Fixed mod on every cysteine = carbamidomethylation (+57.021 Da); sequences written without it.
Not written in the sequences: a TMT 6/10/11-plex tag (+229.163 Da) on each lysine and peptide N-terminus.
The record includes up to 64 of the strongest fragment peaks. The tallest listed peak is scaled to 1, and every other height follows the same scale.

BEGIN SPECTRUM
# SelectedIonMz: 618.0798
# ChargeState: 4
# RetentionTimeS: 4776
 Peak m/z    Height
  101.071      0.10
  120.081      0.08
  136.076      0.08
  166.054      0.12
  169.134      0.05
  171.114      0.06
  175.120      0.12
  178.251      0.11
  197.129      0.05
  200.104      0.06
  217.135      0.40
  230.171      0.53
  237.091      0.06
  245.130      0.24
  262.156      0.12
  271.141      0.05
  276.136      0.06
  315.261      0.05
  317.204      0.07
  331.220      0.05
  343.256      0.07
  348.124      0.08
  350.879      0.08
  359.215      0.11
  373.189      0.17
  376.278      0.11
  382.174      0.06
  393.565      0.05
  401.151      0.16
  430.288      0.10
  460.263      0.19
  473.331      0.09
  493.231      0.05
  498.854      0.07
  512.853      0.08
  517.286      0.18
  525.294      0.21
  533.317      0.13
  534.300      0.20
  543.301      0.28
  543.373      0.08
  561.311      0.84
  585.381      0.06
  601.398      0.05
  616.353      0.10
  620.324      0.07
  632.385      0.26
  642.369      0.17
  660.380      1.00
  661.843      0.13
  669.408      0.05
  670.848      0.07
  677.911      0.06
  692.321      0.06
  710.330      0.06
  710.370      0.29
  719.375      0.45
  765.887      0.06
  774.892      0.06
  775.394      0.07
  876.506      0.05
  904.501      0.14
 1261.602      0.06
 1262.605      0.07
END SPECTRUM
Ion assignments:
* 175.120 = y1 +R
* 710.330 = y5
* 534.300 = y6^2+ +K
* 620.324 = y8^2+ +GD
* 670.848 = y9^2+ +T
* 719.375 = y10^2+ +P
* 359.215 = b1 +E
* 460.263 = b2 +T
* 561.311 = b3 +T
* 660.380 = b4 +V
* 904.501 = b6 +PF
* 661.843 = y9-H2O^2+
* 710.370 = y10-H2O^2+
* 774.892 = y11-NH3^2+
* 543.301 = b3-H2O
* 642.369 = b4-H2O
* 331.220 = a1
* 533.317 = a3
* 632.385 = a4
* 876.506 = a6
* 169.134 = int(VP-CO)
* 197.129 = int(VP)
* 217.135 = int(PF-CO)
* 245.130 = int(PF)
* 276.136 = int(FQ)
* 373.189 = int(PFQ)
* 101.071 = imm(Q)
* 120.081 = imm(F)
* 136.076 = imm(Y)
* 230.171 = intact tag
* 775.394 = y11-NH3^2+ isotope
Likeliest peptide: ETTVPFQPTGDKP(ox)VYCR, 0.70
Precursor neutral mass: 2468.290 Da

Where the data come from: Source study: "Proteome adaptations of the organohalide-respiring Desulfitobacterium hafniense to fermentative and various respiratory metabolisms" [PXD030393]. organism=Desulfitobacterium hafniense DCB-2. Recorded for this sample: strain: DCB-2; material: cells; extract: OFF-Gel peptide fraction; fraction: 06. Cleavage enzyme: trypsin. How were the spectra acquired? On Orbitrap Fusion Lumos, using HCD.